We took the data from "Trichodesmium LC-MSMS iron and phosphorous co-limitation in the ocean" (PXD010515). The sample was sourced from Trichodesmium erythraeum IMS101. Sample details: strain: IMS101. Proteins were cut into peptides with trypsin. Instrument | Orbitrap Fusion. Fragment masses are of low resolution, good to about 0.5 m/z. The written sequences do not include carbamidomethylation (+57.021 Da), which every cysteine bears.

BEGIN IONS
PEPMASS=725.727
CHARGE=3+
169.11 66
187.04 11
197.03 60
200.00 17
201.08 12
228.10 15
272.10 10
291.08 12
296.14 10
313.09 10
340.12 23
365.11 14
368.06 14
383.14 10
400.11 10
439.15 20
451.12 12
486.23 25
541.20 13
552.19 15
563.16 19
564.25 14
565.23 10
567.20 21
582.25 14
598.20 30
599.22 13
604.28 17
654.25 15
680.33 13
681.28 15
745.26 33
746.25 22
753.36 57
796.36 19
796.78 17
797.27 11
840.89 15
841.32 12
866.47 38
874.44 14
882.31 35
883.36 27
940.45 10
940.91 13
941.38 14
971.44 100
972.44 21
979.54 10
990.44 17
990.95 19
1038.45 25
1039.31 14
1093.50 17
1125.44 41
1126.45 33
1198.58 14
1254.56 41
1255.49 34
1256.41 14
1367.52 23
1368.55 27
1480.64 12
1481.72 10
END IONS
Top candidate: PVVSLAQLLESGVHFGHQTR
Posterior probability: 99%
Modified residues: none; Theoretical neutral mass: 2174.1596 Da; Share of listed intensity explained: 45%; Bond coverage: 14 of 19; Observed mass: 2174.159 Da; Residues the ladder does not order: P1-V2, G12-V13, H17-R20
Identified fragments:
a2	169.11
b2	197.03
b3	296.14
b4-H2O	365.11
b4	383.14
y4	541.20
y10²⁺	563.16
b6	567.20
y5	598.20
y5 isotope	599.22
y6	745.26
y15²⁺	840.89
y7	882.31
y17²⁺	940.91
b18-H2O²⁺	941.38
y18²⁺	990.44
y9	1038.45
y9 isotope	1039.31
y10	1125.44
y10 isotope	1126.45
y11	1254.56
y11 isotope	1255.49
y12	1367.52
y13	1480.64
y13 isotope	1481.72